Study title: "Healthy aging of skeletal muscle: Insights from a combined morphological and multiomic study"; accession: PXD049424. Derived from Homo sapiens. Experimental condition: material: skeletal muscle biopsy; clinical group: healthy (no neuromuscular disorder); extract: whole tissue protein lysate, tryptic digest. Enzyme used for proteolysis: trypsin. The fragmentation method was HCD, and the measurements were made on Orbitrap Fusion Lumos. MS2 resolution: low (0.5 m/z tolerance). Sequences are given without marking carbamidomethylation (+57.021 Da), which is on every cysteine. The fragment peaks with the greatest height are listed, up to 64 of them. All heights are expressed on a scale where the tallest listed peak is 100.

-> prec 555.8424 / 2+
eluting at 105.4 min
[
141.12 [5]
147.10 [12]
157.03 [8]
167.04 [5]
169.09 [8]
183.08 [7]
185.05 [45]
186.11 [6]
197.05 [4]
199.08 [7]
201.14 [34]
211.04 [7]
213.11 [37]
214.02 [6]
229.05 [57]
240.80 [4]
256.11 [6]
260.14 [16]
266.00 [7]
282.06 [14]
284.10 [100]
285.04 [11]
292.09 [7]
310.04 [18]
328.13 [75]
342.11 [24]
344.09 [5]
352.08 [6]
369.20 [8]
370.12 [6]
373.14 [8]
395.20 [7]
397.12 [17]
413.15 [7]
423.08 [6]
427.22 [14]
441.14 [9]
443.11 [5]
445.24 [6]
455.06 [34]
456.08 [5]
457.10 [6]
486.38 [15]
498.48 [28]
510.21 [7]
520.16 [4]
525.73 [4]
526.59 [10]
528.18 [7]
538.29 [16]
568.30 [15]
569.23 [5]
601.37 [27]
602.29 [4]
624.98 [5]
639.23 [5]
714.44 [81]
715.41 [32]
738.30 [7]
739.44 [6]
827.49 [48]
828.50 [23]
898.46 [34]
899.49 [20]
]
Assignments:
m/z 147.10: y1 +K
m/z 260.14: y2 +I
m/z 373.14: y3 +I
m/z 486.38: y4 +L
m/z 601.37: y5 +D
m/z 714.44: y6 +L
m/z 827.49: y7 +I
m/z 898.46: y8 +A
m/z 498.48: y9^2 +P
m/z 213.11: b2 +DP
m/z 284.10: b3 +A
m/z 397.12: b4 +I
m/z 510.21: b5 +L
m/z 738.30: b7 +DL
m/z 266.00: b3-H2O
m/z 185.05: a2
m/z 256.11: a3
m/z 369.20: a4
m/z 602.29: y5 M+1
m/z 715.41: y6 M+1
m/z 828.50: y7 M+1
m/z 899.49: y8 M+1
Ranking:
1. DPAILDLIIK (prob. 99%)
Modifications: none | Calculated monoisotopic mass: 1109.6696 Da | Precursor error: +0.6 ppm | Cleavages seen: 9 of 9 | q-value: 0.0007 | Protein match: Kelch-like protein 41 (KLHL41, O60662) | Observed mass: 1109.670 Da | Specificity: one end was not made by the enzyme | Order not fixed by the main ion series: none